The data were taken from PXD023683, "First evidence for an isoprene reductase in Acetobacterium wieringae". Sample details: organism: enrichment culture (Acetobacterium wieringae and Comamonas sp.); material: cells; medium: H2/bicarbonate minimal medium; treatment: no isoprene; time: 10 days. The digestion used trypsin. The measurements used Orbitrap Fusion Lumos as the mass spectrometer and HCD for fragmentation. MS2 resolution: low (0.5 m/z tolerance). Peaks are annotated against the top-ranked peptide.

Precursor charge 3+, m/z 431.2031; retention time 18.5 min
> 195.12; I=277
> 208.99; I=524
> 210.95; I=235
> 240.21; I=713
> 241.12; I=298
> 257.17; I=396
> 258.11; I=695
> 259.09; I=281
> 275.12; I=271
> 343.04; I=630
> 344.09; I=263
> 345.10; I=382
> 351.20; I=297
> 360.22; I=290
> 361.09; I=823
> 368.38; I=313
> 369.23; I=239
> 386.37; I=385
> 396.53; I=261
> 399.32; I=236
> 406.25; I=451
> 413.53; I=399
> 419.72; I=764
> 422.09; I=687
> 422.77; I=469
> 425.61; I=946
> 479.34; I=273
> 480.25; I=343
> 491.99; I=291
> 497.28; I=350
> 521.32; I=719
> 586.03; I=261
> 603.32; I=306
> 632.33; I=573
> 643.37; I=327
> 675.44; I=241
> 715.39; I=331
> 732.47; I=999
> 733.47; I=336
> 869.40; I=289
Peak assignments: 275.12 is y2 +QK, 406.25 is y3 +M, 521.32 is y4 +D, 258.11 is b2 +QE, 643.37 is b5 +KQE, 386.37 is b6^2 +Q, 257.17 is y2-H2O, 869.40 is b7-NH3, 425.61 is prec-H2O^3
Matches:
  QEKQEQDMQK (confidence 99%)
PTMs: none
Intensity explained: 26%
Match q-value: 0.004
Measured neutral mass: 1290.587 Da
Residues whose order the peaks leave open: Q1-E2, K3-E5, Q9-K10